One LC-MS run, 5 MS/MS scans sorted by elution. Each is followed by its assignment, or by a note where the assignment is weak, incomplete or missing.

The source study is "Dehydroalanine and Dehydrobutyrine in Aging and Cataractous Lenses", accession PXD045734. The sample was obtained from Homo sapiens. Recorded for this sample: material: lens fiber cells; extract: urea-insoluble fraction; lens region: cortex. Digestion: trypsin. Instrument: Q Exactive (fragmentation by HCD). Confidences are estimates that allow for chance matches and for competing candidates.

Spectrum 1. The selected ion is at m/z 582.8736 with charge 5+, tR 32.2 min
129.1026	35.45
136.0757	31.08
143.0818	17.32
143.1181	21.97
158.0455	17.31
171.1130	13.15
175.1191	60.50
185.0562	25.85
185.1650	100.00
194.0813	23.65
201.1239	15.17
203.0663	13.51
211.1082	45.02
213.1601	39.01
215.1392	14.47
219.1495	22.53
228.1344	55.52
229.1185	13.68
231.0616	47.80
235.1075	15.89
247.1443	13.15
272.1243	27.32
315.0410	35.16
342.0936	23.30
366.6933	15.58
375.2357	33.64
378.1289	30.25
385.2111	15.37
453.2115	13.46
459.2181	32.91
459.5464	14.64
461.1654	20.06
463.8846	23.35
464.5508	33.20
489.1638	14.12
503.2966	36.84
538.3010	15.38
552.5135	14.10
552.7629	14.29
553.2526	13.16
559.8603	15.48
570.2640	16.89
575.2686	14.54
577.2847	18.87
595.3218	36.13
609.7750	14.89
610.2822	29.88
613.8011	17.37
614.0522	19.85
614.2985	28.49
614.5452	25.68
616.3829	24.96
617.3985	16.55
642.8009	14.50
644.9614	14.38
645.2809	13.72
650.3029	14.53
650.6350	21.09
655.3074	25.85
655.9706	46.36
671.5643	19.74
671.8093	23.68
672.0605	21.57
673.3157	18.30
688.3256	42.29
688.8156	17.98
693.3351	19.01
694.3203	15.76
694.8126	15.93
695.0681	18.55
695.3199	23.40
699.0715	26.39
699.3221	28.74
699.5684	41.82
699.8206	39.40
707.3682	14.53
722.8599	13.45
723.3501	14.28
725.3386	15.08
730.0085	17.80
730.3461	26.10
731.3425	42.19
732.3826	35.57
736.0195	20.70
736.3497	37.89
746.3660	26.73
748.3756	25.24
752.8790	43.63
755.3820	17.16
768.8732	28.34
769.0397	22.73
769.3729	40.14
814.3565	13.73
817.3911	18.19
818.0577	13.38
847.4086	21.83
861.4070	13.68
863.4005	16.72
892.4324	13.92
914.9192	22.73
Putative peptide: VQDDFVEIHGKH[+15.9949]NERQDDHGYISR
Est. probability: 20%
Other possibilities: VQDDFVEIH[+15.9949]GKHNERQDDHGYISR, probability 15%
Positional isomers that this scan does not fully resolve.
Annotation (best match): 136.0757 (immonium Y), 175.1191 (y1), 211.1082 (b2-NH3), 228.1344 (b2), 366.6933 (y6++), 375.2357 (y3), 378.1289 (int. DDF), 459.2181 (y11+++), 538.3010 (y4), 553.2526 (int. H[+15.9949]NER), 595.3218 (y5), 688.3256 (y11++), 693.3351 (y17+++), 732.3826 (y6), 736.3497 (y18+++), 769.3729 (y19+++), 847.4086 (y7)

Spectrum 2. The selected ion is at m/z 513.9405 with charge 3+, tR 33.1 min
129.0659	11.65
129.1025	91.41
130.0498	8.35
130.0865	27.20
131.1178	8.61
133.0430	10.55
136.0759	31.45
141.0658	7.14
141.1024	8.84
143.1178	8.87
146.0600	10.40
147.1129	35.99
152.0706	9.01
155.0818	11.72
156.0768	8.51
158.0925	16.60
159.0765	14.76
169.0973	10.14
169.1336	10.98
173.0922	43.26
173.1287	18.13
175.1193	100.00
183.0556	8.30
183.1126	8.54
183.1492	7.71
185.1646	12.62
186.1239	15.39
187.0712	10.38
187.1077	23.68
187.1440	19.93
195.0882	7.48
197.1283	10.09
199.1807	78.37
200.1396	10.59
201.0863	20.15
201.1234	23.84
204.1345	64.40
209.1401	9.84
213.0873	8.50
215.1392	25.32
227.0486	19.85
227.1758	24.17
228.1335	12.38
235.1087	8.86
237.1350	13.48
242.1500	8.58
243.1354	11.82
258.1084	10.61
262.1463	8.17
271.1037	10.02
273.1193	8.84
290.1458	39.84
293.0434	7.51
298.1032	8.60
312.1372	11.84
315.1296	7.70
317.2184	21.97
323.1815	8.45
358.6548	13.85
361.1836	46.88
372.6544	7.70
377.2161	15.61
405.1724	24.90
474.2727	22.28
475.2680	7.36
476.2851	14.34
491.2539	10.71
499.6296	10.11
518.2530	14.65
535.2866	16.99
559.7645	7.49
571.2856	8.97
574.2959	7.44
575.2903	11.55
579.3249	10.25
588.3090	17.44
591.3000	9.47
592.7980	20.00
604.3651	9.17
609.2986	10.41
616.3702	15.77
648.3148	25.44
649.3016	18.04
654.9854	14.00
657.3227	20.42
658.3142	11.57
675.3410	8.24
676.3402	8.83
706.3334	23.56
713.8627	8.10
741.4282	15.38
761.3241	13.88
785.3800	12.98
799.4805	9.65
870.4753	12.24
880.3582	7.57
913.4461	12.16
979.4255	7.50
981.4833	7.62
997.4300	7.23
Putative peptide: LLEN[+0.9840]AQEHSTVIGK
Est. probability: 95%
Precursor mass error: +3.7 ppm
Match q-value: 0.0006
Protein's organism: Homo sapiens
Annotation: 129.1025 (y1-H2O), 130.0865 (y1-NH3), 147.1129 (y1), 186.1239 (y2-H2O), 187.1077 (y2-NH3), 199.1807 (a2), 204.1345 (y2), 227.1758 (b2), 315.1296 (int. N[+0.9840]AQ), 317.2184 (y3), 491.2539 (y9-NH3++), 535.2866 (y10++), 592.7980 (y11++), 604.3651 (y6), 648.3148 (y12-H2O++), 657.3227 (y12++), 713.8627 (y13++), 741.4282 (y7), 870.4753 (y8)

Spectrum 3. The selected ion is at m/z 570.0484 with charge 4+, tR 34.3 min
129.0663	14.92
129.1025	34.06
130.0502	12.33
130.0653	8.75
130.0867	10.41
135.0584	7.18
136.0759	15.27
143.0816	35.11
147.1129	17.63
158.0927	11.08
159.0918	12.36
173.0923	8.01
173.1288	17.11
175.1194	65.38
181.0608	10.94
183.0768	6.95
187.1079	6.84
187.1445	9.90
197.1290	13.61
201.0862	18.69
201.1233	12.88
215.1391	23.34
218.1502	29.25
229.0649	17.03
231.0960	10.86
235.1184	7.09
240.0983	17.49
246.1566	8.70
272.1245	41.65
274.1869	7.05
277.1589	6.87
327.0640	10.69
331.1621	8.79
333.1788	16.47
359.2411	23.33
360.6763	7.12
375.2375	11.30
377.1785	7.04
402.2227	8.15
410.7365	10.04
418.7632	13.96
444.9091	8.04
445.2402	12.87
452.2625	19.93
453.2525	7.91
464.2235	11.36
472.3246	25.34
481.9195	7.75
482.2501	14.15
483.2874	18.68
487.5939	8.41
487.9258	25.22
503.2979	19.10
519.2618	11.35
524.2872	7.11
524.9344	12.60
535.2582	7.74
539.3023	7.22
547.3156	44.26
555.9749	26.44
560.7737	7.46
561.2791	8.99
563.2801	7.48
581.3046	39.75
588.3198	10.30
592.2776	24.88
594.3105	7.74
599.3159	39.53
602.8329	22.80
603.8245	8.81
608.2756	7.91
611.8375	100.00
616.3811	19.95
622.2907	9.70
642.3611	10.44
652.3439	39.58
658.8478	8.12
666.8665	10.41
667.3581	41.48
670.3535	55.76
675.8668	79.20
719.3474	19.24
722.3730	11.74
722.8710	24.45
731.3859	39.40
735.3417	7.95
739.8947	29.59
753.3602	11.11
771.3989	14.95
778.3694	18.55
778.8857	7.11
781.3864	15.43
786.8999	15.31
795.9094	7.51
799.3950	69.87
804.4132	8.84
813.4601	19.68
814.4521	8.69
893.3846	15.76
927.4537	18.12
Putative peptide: EIRAEAEQQQ[+0.9840]QERAHLLAR
Est. probability: 95%
Precursor mass error: +1.0 ppm
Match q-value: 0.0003
Protein's organism: Homo sapiens
Annotation: 158.0927 (y1-NH3), 173.0923 (int. AE-CO), 175.1194 (y1), 183.0768 (int. AE-H2O), 201.0862 (int. AE), 215.1391 (a2), 246.1566 (y2), 272.1245 (int. AEA), 359.2411 (y3), 418.7632 (y7++), 452.2625 (b4-H2O), 472.3246 (y4), 483.2874 (y8++), 547.3156 (y9++), 581.3046 (b5-H2O), 599.3159 (b5), 602.8329 (y10-H2O++), 611.8375 (y10++), 642.3611 (a6), 652.3439 (b6-H2O), 666.8665 (y11-H2O++), 667.3581 (y11-NH3++), 670.3535 (b6), 675.8668 (y11++), 731.3859 (y12-NH3++), 739.8947 (y12++), 771.3989 (a7), 781.3864 (b7-H2O), 795.9094 (y13-NH3++), 799.3950 (b7), 804.4132 (y13++), 927.4537 (b8)

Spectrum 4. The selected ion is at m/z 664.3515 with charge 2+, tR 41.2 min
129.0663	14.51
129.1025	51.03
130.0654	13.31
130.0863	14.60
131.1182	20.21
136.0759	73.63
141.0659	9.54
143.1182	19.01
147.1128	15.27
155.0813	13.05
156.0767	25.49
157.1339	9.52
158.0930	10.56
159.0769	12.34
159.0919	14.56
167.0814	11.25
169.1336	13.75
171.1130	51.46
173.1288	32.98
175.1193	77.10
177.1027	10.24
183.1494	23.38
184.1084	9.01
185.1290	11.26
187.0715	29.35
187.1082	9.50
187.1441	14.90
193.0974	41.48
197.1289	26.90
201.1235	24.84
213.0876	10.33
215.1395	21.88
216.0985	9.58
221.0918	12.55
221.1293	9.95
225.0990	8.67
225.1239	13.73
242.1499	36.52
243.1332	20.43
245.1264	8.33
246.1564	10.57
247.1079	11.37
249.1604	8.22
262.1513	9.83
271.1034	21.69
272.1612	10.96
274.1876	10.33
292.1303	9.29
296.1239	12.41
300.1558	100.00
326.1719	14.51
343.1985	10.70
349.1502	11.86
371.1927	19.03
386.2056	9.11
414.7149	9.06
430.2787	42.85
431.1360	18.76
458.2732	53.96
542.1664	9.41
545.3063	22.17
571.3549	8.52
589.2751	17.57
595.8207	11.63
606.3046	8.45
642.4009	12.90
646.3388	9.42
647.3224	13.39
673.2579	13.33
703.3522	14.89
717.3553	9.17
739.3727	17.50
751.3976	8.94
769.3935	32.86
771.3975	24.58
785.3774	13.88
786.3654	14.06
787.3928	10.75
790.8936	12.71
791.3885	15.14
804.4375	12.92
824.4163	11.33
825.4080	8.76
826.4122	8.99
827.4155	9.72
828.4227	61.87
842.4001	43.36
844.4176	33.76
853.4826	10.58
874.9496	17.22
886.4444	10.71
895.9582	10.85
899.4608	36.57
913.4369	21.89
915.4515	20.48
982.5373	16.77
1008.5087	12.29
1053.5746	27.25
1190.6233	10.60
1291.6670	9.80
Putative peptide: not identified

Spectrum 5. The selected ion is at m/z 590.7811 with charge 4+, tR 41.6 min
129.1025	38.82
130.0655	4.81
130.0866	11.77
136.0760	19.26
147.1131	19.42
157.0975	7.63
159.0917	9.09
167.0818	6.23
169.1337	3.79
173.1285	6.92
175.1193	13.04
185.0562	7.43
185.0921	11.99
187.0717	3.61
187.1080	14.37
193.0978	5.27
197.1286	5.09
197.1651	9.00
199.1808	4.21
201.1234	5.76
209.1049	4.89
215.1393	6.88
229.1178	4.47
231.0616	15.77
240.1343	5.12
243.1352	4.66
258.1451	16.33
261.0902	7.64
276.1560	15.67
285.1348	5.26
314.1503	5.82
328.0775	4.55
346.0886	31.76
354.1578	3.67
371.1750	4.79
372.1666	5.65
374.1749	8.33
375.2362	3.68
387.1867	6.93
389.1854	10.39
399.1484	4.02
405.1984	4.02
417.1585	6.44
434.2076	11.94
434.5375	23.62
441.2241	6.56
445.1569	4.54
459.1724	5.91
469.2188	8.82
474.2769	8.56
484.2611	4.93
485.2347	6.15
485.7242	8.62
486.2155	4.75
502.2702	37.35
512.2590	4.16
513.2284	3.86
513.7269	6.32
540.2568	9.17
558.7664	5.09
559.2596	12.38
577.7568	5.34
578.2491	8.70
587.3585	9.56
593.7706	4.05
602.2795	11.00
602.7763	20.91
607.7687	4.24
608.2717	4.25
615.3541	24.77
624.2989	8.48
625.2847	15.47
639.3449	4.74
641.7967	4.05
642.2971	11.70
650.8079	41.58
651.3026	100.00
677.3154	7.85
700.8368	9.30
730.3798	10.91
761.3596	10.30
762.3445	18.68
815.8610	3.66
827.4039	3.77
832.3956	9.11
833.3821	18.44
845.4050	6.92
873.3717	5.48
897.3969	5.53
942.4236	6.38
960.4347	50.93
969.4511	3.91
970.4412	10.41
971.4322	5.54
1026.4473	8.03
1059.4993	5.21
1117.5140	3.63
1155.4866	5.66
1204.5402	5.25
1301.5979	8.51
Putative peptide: KMEIIDDDVPSFHAHGYQ[+0.9840]EK
Est. probability: 99%
Precursor mass error: +6.9 ppm
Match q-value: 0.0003
Protein's organism: Homo sapiens
Annotation: 129.1025 (y1-H2O), 130.0655 (y2-NH3++), 130.0866 (y1-NH3), 136.0760 (immonium Y), 147.1131 (y1), 157.0975 (int. PS-CO), 167.0818 (int. PS-H2O), 169.1337 (int. VP-CO), 185.0921 (int. PS), 197.1286 (int. VP), 201.1234 (int. ID-CO), 209.1049 (int. HA), 215.1393 (int. EI-CO), 229.1178 (int. ID), 231.0616 (int. DD), 243.1352 (int. EI), 258.1451 (y2-H2O), 261.0902 (int. ME), 276.1560 (y2), 285.1348 (int. FH), 346.0886 (int. DDD), 354.1578 (int. SFH-H2O), 371.1750 (b3-H2O), 372.1666 (int. SFH), 374.1749 (int. MEI), 387.1867 (y3-H2O), 389.1854 (b3), 405.1984 (y3), 434.5375 (y11+++), 445.1569 (int. DDDV), 459.1724 (int. IDDD), 469.2188 (int. PSFH), 474.2769 (a4), 484.2611 (b4-H2O), 485.7242 (y8++), 502.2702 (b4), 540.2568 (int. PSFHA), 559.2596 (y9++), 587.3585 (a5), 593.7706 (y10-H2O++), 602.7763 (y10++), 615.3541 (b5), 625.2847 (y5), 642.2971 (y11-H2O++), 651.3026 (y11++), 677.3154 (int. PSFHAH), 700.8368 (y12++), 730.3798 (b6), 762.3445 (y6), 815.8610 (y14++), 827.4039 (b7-H2O), 833.3821 (y7), 845.4050 (b7), 873.3717 (y15++), 942.4236 (b8-H2O), 960.4347 (b8), 969.4511 (b17-H2O++), 970.4412 (y8), 1059.4993 (b9), 1117.5140 (y9), 1204.5402 (y10), 1301.5979 (y11)